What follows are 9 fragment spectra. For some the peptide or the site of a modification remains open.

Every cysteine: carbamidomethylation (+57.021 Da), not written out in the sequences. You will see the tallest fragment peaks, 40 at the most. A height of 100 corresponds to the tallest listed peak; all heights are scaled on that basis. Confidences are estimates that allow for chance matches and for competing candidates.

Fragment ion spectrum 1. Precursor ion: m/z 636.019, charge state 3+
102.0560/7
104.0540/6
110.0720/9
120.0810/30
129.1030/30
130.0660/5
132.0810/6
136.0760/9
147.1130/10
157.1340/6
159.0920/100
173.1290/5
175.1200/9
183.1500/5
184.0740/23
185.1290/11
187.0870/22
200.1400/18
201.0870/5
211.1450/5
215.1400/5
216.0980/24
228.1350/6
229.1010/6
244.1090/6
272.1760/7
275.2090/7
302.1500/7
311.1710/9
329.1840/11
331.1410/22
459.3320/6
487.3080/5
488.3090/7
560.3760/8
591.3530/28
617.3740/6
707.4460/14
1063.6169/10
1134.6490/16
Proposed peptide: none found

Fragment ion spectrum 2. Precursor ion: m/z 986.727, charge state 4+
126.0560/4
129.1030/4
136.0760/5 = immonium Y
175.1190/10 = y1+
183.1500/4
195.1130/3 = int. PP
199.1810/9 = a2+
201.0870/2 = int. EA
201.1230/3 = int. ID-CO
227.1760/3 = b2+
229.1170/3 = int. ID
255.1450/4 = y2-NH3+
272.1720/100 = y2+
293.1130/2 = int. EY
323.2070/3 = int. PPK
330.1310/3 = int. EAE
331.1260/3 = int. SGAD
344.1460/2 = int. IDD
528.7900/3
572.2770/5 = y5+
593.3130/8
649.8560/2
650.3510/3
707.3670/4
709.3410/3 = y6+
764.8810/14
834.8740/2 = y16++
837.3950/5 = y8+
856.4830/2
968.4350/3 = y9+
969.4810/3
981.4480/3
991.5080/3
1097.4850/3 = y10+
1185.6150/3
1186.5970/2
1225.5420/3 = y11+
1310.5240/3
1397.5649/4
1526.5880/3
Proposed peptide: LLPPPPKPIEAEEIDDVEYESGADIQEMGAHQGDPR at M+1
Probability: 90%
Lower-ranked matches: nothing close
Cleavages seen: 10 of 35

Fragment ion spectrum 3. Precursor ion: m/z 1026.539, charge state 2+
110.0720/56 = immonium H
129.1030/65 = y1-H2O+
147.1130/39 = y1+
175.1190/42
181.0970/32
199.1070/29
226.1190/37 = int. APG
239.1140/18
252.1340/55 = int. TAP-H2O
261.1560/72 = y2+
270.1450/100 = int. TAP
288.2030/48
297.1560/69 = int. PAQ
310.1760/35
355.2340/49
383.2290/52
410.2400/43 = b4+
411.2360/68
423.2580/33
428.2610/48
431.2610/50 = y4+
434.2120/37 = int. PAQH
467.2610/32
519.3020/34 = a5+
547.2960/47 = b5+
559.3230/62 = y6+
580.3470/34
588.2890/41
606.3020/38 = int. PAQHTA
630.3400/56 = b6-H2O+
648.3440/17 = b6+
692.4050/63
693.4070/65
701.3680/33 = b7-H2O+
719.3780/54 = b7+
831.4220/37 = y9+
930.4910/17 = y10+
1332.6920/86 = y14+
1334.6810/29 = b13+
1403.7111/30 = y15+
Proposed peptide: IPAQHTAPGTFVNSAGAGLNK at M+1
Probability: 99%
Lower-ranked matches: nothing close
Cleavages seen: 11 of 20

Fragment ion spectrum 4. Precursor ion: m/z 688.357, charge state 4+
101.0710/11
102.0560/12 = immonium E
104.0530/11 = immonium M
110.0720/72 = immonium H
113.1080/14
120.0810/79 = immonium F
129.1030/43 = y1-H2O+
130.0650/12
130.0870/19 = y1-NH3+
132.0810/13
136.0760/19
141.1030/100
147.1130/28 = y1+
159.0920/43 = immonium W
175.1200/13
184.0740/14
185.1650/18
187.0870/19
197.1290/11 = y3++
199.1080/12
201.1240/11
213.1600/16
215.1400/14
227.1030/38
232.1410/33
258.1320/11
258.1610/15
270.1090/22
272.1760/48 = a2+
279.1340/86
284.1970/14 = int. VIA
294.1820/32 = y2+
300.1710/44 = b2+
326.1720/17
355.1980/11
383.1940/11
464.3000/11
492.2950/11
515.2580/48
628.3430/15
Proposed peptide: IWVIAAHPEINLFAAGHDN[Deamidated]GVMVFK
Probability: 30%
Lower-ranked matches: IWVIAAHPEIN[Deamidated]LFAAGHDNGVMVFK (confidence 10%); something unlisted (confidence 60%)

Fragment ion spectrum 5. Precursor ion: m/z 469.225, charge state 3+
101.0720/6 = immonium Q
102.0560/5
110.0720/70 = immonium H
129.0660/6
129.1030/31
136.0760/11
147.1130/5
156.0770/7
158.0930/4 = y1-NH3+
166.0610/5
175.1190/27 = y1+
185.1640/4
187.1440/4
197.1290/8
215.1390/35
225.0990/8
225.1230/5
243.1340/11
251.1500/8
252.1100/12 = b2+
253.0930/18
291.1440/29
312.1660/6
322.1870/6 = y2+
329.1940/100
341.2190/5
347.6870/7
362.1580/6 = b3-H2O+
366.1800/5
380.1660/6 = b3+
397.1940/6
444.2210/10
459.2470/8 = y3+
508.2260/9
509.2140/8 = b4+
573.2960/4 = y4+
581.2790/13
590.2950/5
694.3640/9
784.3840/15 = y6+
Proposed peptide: HNQQ[Deamidated]IPNNHFR
Probability: 55%
Lower-ranked matches: HN[Deamidated]QQIPNNHFR (confidence 20%); HNQQIPNNHFR at M+1 (confidence 15%)

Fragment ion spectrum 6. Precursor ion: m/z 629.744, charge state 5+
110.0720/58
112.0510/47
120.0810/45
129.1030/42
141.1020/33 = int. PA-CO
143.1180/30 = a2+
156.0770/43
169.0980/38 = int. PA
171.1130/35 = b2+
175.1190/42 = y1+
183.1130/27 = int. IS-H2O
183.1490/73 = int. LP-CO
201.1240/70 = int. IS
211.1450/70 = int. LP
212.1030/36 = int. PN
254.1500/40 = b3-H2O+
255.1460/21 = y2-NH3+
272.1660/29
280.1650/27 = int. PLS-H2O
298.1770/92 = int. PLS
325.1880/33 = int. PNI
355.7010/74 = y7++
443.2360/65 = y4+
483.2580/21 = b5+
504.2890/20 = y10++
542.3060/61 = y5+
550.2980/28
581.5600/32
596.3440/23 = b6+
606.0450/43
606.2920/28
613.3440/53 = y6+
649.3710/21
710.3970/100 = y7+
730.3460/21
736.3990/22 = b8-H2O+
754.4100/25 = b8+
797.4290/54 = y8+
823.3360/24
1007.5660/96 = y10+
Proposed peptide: VATPNISALPLS[Phospho]PGSPGIVTAIPLSPAVGNPR at M+1
Probability: 50%
Lower-ranked matches: VATPNISALPLSPGS[Phospho]PGIVTAIPLSPAVGNPR at M+1 (confidence 40%)

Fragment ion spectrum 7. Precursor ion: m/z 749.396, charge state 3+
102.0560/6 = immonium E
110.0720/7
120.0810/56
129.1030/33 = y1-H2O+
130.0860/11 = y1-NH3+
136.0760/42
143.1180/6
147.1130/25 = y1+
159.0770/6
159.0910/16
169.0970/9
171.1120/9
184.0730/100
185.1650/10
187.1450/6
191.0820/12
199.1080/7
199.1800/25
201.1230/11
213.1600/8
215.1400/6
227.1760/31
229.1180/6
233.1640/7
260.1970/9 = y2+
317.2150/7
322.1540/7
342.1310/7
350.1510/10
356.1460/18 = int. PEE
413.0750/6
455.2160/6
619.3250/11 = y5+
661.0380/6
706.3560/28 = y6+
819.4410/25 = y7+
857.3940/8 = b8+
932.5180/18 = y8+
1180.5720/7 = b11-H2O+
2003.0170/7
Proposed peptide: TSVDPEEVVELIILSTEELK at M+3
Probability: 90%
Lower-ranked matches: nothing close
Cleavages seen: 7 of 19

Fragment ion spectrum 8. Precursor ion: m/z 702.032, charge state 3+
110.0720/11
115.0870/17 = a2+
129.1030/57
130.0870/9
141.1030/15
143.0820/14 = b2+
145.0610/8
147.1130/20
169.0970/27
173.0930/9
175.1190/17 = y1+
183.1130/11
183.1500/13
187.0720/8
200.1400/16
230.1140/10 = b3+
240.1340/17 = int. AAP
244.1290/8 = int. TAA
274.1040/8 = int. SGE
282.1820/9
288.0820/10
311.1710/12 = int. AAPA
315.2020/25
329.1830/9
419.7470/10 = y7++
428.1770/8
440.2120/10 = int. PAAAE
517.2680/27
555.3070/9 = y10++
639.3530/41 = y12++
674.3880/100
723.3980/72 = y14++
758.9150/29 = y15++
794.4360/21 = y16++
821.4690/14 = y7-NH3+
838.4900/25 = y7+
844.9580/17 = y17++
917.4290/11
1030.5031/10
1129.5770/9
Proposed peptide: AASGETAAPAPAAAEPVAE[Methyl]RPR
Probability: 20%
Lower-ranked matches: AASGETAAPAPAAAEPVAER[Methyl]PR (confidence 15%); something unlisted (confidence 65%)

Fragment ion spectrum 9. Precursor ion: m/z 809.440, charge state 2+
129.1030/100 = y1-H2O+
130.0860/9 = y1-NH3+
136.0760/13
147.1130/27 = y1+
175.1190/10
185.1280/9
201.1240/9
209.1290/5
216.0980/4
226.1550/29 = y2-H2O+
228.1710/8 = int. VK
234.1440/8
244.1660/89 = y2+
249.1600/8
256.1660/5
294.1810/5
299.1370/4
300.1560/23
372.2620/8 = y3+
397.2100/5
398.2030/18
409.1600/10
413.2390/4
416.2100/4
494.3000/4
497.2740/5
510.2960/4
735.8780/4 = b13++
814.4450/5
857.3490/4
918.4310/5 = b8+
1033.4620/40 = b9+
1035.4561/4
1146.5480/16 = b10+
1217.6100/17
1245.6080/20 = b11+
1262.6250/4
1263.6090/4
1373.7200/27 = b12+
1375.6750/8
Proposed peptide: LTMVDRSDDIVKPK at M+1
Probability: 90%
Lower-ranked matches: nothing close
Cleavages seen: 6 of 13

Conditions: The origin of the sample is Neurospora crassa. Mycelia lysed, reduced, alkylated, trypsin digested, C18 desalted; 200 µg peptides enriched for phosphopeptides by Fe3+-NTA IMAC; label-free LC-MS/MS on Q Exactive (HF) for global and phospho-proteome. For digestion, trypsin was used.